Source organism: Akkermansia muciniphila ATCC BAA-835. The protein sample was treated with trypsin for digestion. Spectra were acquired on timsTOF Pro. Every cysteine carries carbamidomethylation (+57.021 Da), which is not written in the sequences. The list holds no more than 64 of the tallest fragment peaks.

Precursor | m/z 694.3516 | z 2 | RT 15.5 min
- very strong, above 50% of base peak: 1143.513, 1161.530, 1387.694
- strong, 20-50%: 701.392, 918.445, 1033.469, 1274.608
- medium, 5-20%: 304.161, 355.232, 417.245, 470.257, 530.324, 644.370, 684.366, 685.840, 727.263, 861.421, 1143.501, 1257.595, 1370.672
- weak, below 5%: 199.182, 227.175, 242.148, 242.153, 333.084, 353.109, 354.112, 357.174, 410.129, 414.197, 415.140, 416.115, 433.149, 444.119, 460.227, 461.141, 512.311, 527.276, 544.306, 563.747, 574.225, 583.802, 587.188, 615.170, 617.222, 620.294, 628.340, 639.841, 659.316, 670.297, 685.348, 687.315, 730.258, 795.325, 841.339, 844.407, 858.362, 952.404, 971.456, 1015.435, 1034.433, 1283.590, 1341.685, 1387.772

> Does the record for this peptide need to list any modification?
Modifications to report: none.

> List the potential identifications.
LLQDGCGNLLER
Match probability: 0.99
Other candidates: none in contention

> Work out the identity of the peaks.
y10 1161.530, precursor 1387.694, y10-H2O 1143.513, y9 1033.469, y11 1274.608, y6 701.392, y8 918.445, y7 861.421, y3 417.245, y5 644.370, y4 530.324, b3 355.232, b4 470.257, y2 304.161, y11-NH3 1257.595, precursor-NH3^2+ 685.840, y6-NH3 684.366, b9 971.456, b6 687.315, LQD internal 357.174, precursor-H2O^2+ 685.348, b8-NH3 841.339, QDGC internal 461.141, b5 527.276, a2 199.182, LQ internal 242.148, y4-H2O 512.311, LQDG internal 414.197, b2 227.175, a6 659.316, DGC internal 333.084

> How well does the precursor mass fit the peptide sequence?
Error in ppm: -2.8 (calculated m/z 694.3536).

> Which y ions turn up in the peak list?
y2, y3, y4, y5, y6, y7, y8, y9, y10 and y11.

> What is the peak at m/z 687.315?
The m/z 687.315 peak is b6, meaning the first 6 residues (LLQDGC), charge 1+.

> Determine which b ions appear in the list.
b2, b3, b4, b5, b6 and b9.